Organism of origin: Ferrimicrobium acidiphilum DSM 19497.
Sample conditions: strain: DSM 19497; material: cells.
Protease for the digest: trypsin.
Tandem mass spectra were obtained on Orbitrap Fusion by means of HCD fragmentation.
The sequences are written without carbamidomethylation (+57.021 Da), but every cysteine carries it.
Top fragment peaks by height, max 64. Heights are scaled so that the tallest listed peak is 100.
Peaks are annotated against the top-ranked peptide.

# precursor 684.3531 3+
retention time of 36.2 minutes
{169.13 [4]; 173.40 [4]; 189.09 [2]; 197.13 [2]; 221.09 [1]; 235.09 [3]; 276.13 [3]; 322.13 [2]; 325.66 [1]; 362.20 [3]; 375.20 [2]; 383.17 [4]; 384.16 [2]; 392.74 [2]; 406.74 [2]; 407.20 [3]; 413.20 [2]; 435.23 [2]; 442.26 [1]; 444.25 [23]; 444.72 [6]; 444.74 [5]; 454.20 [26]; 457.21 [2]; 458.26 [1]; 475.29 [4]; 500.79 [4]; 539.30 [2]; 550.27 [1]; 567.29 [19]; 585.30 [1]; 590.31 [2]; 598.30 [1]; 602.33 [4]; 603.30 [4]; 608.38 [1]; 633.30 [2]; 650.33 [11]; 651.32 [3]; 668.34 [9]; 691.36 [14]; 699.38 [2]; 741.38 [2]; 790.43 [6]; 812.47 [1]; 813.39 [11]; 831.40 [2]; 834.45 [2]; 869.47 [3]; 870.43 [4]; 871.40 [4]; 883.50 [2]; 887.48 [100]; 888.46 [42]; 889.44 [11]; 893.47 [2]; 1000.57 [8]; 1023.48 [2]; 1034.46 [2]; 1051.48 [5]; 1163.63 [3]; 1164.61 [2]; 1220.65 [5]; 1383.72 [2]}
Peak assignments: y3 +SQK at 362.20; y4 +L at 475.29; y5 +D at 590.31; y6 +T at 691.36; y7 +V at 790.43; y8 +P at 887.48; y8²⁺ at 444.25; y9 +L at 1000.57; y9²⁺ at 500.79; y10 +Y at 1163.63; y11 +G at 1220.65; y12 +Y at 1383.72; b4 at 383.17; b5 +A at 454.20; b6 +I at 567.29; b7 +T at 668.34; b8 +Y at 831.40; b10 +GY at 1051.48; y4-NH3 at 458.26; y8-H2O at 869.47; b7-H2O at 650.33; b8-H2O at 813.39; b9-NH3 at 871.40; b10-NH3 at 1034.46; a6 at 539.30; a10 at 1023.48; int PV-CO at 169.13; int PV at 197.13; int YG at 221.09; int YGY at 384.16; int PVTD at 413.20
Peptide candidates:
#1 [+26.0157]-AGNNAITYGYLPVTDLSQK, highly likely
Modified residues: an acetaldehyde adduct on the N-terminus
Precursor mass error: +0.2 ppm
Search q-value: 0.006
From protein: Periplasmic oligopeptide-binding protein (oppA, A0A0D8FXN5)
Observed mass: 2050.037 Da
Order not shown by the fragments: A1-N4, S17-K19